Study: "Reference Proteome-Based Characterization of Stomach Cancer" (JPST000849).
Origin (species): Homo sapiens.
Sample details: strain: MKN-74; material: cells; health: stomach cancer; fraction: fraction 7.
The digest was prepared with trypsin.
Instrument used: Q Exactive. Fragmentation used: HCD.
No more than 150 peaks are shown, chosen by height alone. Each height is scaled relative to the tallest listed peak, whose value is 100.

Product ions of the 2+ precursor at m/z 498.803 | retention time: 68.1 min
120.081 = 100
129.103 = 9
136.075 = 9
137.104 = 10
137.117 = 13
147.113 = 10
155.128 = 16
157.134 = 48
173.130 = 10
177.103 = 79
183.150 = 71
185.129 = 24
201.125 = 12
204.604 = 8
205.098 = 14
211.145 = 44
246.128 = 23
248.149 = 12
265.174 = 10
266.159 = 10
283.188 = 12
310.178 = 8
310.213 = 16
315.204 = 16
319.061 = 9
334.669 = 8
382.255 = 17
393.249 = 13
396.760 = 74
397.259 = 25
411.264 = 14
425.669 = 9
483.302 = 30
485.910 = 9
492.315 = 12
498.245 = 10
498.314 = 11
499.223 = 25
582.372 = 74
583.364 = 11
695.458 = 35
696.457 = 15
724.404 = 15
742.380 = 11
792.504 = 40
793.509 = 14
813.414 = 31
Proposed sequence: GFPLVTVQK[Label:13C(6)15N(2)]
How sure: confident
Mods: a heavy SILAC label on K9 | Elemental formula: C41[13C]6H77N9[15N]2O12 | Bond coverage: 7 of 8 | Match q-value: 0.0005 | From protein: Leucyl-cystinyl aminopeptidase (LNPEP, Q9UIQ6) | Protein positions: 615-623 | Protein's organism: Homo sapiens | Precursor neutral mass: 995.591 Da | Stretches of unproven order: G1-F2
Marked peaks: 120.08: Imm-F, 137.12: y1-18, 155.13: y1, 173.13: int VT-28, 177.10: a2, 183.15: int PL-28, 201.13: int VT, 205.10: b2, 211.15: int PL, 265.17: y2-18, 266.16: y2-17, 283.19: y2, 310.21: int PLV, 382.26: y3, 396.76: y7^2+, 397.26: y7^2+ M+1, 411.26: int PLVT, 483.30: y4, 582.37: y5, 695.46: y6, 696.46: y6 M+1, 792.50: y7, 793.51: y7 M+1